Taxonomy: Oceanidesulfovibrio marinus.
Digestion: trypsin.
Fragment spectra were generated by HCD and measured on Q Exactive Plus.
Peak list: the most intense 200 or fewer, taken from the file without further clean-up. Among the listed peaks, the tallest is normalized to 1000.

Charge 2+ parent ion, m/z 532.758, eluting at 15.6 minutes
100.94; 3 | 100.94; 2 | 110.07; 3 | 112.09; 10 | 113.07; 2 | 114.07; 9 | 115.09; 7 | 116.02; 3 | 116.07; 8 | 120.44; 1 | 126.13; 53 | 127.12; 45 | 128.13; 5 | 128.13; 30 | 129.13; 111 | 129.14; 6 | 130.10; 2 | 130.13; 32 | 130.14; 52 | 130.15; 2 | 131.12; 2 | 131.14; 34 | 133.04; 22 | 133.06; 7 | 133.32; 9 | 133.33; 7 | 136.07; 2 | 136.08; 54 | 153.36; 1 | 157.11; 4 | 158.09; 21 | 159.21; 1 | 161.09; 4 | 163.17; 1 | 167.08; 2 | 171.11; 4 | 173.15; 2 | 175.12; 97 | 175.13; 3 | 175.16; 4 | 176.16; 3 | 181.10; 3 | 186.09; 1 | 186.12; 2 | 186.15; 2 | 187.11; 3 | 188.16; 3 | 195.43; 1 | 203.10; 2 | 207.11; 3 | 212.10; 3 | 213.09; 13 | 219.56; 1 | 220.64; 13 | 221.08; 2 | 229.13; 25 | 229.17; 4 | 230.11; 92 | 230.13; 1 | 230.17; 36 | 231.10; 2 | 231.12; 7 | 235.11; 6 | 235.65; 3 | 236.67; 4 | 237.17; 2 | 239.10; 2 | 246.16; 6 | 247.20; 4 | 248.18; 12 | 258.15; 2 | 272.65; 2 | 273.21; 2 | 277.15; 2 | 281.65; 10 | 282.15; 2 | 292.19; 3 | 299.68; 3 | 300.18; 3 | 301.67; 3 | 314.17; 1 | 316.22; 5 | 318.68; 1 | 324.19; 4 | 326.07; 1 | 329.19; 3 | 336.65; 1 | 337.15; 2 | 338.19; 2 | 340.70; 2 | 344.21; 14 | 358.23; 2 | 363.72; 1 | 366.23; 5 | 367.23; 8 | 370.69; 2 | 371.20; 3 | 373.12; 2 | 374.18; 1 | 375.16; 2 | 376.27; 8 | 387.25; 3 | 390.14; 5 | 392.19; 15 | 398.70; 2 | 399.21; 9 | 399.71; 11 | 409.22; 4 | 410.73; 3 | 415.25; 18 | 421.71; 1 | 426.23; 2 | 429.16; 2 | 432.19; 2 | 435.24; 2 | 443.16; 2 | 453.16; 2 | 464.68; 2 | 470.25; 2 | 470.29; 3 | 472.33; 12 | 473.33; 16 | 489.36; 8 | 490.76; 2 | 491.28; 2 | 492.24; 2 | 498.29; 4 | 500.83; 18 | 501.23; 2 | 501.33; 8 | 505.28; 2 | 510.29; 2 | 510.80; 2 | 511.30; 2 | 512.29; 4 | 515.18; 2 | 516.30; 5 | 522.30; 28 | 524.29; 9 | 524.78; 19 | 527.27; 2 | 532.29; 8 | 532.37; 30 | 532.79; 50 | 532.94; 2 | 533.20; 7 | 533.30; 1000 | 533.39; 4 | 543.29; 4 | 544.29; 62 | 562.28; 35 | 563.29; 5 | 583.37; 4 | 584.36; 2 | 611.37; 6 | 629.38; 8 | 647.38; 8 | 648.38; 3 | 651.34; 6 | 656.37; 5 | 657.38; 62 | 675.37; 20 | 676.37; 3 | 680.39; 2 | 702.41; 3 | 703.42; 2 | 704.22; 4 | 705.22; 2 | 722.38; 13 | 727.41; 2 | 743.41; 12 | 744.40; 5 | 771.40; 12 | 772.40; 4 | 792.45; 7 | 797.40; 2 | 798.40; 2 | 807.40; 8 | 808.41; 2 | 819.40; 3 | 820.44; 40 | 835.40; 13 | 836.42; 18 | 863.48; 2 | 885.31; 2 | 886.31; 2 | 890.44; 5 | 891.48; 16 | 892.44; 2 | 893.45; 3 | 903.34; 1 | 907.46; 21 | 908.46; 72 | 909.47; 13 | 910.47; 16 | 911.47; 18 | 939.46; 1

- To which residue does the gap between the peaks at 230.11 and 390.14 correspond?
  The difference is 160.03, which corresponds to cysteine (C) with carbamidomethylation, residue mass 160.03.

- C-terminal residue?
  N = asparagine.

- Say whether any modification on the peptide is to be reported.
  Yes. Modification list: a TMT 6/10/11-plex tag on the N-terminus, oxidation on M4 and carbamidomethylation on C6.

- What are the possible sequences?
  [+229.1629]-GAGM[+15.9949]IC[+57.0215]PN (0.98)

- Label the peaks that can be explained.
  tag reporter = 126.13 | tag reporter = 127.12 | tag reporter = 128.13 | tag reporter = 128.13 | tag reporter = 129.13 | tag reporter = 129.14 | tag reporter = 130.13 | tag reporter = 130.14 | tag reporter = 130.15 | tag reporter = 131.14 | immonium C(cam) = 133.04 | y1 = 133.06 | y2-H2O = 212.10 | y2-NH3 = 213.09 | y2 = 230.11 | tag ion = 230.17 | b2 = 358.23 | y3-NH3 = 373.12 | a3 = 387.25 | y3 = 390.14 | b3 = 415.25 | b4-CH4SO = 498.29 | b4 = 562.28 | b4 M+1 = 563.29 | b5-CH4SO = 611.37 | a5 = 647.38 | a5 M+1 = 648.38 | b5 = 675.37 | b5 M+1 = 676.37 | b6-CH4SO = 771.40 | b6-CH4SO M+1 = 772.40 | a6 = 807.40 | a6 M+1 = 808.41 | b6 = 835.40

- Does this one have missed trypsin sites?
  No site was missed.

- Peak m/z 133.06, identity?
  m/z 133.06 represents y1, namely the last residue (N), charge 1+.